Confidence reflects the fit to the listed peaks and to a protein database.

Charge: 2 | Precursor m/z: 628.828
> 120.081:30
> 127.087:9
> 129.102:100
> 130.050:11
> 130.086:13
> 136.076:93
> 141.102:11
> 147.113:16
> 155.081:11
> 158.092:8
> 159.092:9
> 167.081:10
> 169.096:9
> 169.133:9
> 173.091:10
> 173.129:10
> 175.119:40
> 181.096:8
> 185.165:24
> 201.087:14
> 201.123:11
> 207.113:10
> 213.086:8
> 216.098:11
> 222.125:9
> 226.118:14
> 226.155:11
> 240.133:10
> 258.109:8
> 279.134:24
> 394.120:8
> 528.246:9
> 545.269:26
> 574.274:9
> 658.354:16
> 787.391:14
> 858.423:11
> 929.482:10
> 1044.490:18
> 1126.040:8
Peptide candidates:
  VLDAAELPSADR (confidence 99%)
Theoretical neutral mass: 1255.6408 Da
Intensity explained: 27%
Backbone bonds with an ion: 7 of 11
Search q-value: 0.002
Observed mass: 1255.641 Da
Peptide ends: one end was not made by the enzyme
Stretches of unproven order: V1-L2, P8-D11
Fragment ions: 158.09 -> y(1)-NH3, 175.12 -> y(1), 185.17 -> a(2), 258.11 -> internal DAA, 528.25 -> y(5)-NH3, 545.27 -> y(5), 658.35 -> y(6), 787.39 -> y(7), 858.42 -> y(8), 929.48 -> y(9), 1044.49 -> y(10)

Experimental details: Trypsin shaving of the conidial surface of four Aspergillus species (A. fumigatus, A. fischeri, A. oerlinghausenensis, A. lentulus) in resting and swollen (4 h germinated) conidia. The aim is to find surface proteins unique to A. fumigatus. Three biological replicates per species. Recorded for this sample: material: conidial surface peptides (trypsin shaving); medium: potato dextrose agar. Protein digestion was performed with trypsin. Acquisition was done on Q Exactive HF.